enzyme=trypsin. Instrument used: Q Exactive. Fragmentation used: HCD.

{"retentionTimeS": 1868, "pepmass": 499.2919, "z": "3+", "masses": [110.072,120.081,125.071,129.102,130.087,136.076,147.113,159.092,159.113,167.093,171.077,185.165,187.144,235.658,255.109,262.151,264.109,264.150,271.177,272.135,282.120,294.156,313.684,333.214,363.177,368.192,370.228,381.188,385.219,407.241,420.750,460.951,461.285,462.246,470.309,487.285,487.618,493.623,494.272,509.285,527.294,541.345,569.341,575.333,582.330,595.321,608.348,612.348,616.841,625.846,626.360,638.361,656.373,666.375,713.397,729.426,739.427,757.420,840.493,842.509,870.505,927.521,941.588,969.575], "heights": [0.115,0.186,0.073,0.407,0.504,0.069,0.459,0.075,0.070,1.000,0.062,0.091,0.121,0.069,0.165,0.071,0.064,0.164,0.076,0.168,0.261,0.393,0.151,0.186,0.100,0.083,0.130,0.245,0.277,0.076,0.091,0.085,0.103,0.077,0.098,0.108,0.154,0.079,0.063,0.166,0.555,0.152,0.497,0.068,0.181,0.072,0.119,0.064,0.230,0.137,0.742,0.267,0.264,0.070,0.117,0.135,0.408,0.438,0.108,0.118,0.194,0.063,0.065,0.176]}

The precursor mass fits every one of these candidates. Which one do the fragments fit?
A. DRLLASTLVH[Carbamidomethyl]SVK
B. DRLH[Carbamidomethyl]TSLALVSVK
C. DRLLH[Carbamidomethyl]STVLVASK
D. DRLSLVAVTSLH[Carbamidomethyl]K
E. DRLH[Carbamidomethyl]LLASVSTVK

Option A.

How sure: good, 90%
Interpreted peaks: y1 at 147.113 | y3 at 333.214 | y4 at 527.294 | y4++ at 264.150 | y5 at 626.360 | y5++ at 313.684 | y6++ at 370.228 | y7 at 840.493 | y7++ at 420.750 | y8 at 927.521 | y12+++ at 460.951 | b2 at 272.135 | b3 at 385.219 | b5 at 569.341 | b6 at 656.373 | b7 at 757.420 | b8 at 870.505 | b9 at 969.575 | b10++ at 582.330 | b11++ at 625.846 | y1-H2O at 129.102 | y1-NH3 at 130.087 | y4-H2O at 509.285 | y5-H2O at 608.348 | b2-NH3 at 255.109 | b3-NH3 at 368.192 | b6-H2O at 638.361 | b11-H2O++ at 616.841 | b12-H2O++ at 666.375 | a5 at 541.345 | a7 at 729.426 | a8 at 842.509 | int H[Carbamidomethyl]S-H2O at 264.109 | int H[Carbamidomethyl]S at 282.120 | int VH[Carbamidomethyl] at 294.156 | int VH[Carbamidomethyl]S-H2O at 363.177 | int VH[Carbamidomethyl]S at 381.188 | int LVH[Carbamidomethyl] at 407.241 | int LVH[Carbamidomethyl]S at 494.272 | immonium H at 110.072 | y12+++ isotope at 461.285